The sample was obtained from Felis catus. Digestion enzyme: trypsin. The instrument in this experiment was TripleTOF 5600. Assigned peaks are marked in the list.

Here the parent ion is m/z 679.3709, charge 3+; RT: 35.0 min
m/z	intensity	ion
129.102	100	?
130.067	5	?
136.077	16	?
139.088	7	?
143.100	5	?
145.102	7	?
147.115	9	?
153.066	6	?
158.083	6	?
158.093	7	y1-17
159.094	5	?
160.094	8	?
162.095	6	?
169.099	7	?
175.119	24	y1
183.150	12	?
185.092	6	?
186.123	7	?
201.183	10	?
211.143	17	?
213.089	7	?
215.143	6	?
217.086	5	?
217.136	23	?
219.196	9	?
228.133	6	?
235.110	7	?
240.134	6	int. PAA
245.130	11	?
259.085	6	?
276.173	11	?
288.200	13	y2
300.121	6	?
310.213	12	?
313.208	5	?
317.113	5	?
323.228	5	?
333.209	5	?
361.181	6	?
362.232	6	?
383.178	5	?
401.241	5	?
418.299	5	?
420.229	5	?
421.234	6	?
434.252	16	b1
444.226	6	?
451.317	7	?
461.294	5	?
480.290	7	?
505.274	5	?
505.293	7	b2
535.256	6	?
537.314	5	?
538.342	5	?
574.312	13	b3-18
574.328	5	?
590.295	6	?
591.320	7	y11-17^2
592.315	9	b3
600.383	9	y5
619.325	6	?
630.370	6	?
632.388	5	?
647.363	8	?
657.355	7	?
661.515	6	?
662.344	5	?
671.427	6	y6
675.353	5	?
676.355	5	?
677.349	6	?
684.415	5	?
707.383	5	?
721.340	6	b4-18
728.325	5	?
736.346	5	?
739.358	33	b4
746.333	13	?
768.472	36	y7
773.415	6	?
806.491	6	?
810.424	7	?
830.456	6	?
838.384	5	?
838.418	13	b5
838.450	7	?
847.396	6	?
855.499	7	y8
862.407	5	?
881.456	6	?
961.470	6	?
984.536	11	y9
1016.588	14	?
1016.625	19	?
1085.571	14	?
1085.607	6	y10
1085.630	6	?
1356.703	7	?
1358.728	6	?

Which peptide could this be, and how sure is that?
(+304.21)-EASM(+15.99)VITESPAALQLR
Match confidence: 99%

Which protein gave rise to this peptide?
Band 7 domain-containing protein (STOM, A0ABI7WYG0), residues 262 to 277.

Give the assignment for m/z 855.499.
The peak at m/z 855.499 is y8: the last 8 residues (SPAALQLR), charge 1+.

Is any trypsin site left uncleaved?
No missed cleavages.

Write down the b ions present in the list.
b1, b2, b3, b4 and b5.